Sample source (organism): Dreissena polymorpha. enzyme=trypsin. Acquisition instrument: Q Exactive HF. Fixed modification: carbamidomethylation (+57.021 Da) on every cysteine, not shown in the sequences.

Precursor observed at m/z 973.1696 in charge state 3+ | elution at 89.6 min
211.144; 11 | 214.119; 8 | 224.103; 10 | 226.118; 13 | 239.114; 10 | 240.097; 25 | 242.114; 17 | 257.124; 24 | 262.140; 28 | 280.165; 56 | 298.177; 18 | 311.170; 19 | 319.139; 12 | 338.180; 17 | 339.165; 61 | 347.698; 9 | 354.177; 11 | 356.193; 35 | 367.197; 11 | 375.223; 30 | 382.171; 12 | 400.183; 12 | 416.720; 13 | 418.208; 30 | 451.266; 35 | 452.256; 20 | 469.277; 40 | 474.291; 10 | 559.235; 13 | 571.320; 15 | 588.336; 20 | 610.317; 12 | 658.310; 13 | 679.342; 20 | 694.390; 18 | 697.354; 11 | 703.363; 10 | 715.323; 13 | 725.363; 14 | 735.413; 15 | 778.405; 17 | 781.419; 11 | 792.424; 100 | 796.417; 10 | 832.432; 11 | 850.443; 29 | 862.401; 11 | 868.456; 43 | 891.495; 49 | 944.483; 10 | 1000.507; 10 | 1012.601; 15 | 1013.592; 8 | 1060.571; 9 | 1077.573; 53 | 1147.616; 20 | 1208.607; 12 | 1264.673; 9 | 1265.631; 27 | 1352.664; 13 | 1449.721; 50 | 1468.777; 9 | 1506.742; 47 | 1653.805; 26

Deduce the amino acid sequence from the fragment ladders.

The precursor's neutral mass is 2916.487 Da, given m/z 973.1696 and charge 3+.

For the y series, read from the C-terminus and start from water plus a proton (19.018):
y2 262.140: +243.122 = tentatively D + K, or R + S, order unknown
y3 375.223: +113.083 = L/I
y4 474.291: +99.068 = V
y5 588.336: +114.045 = N
y7 792.424: +204.088 = tentatively F + G, order unknown
y8 891.495: +99.071 = V
y9 1077.573: +186.078 = W
y10 1208.607: +131.034 = M
y11 1265.631: +57.024 = G
y12 1352.664: +87.033 = S
y13 1449.721: +97.057 = P
y14 1506.742: +57.021 = G
y15 1653.805: +147.063 = F
From the last y ion to the intact peptide (MH+): 1263.69 = an unread stretch

b series read N-terminus first; origin at a proton (1.007):
b2 257.124: +256.117 = tentatively Q + Q
b3 356.193: +99.069 = V
b4 469.277: +113.084 = L/I
b ion 694.390: +225.113 = tentatively P + Q, order unknown
b ion 781.419: +87.029 = S
b ion 868.456: +87.037 = S
b ion 1468.777: +600.321 = an unread stretch

Between the cleavages of b 868.456 and y 1653.805, by the precursor mass: 396.24 = an unread stretch

Result: (256.117 Da)VL(225.113 Da)SS(396.24 Da)FGPSGMWV(204.088 Da)NVL(243.122 Da), incomplete where a mass is shown. Read L as L or I.

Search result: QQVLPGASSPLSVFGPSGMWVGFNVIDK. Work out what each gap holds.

Gap 256.117 -> QQ (256.117)
Gap 225.113 -> PGA (225.111)
Gap 396.24 -> PLSV (396.237)
Gap 204.088 -> GF (204.090)
Gap 243.122 -> DK (243.122)
The peptide's calculated mass is 2916.484 Da.

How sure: very high
Peaks accounted for: 211.144 is internal LP | 214.119 is internal NV | 224.103 is internal GPS-H2O | 226.118 is internal PGA | 239.114 is b2-H2O+ | 240.097 is b2-NH3+ | 242.114 is internal GPS | 257.124 is b2+ | 262.140 is y2+ | 280.165 is internal SPL-H2O | 298.177 is internal SPL | 319.139 is internal GFN | 338.180 is b3-H2O+ | 339.165 is b3-NH3+ | 356.193 is b3+ | 375.223 is y3+ | 400.183 is internal PGASS | 418.208 is internal VGFN | 451.266 is b4-H2O+ | 452.256 is b4-NH3+ | 469.277 is b4+ | 474.291 is y4+ | 559.235 is internal PSGMW | 588.336 is y5+ | 694.390 is b7+ | 725.363 is y13++ | 781.419 is b8+ | 792.424 is y7+ | 850.443 is b9-H2O+ | 868.456 is b9+ | 891.495 is y8+ | 1060.571 is b11-H2O+ | 1077.573 is y9+ | 1147.616 is b12-H2O+ | 1208.607 is y10+ | 1265.631 is y11+ | 1352.664 is y12+ | 1449.721 is y13+ | 1468.777 is b15+ | 1506.742 is y14+ | 1653.805 is y15+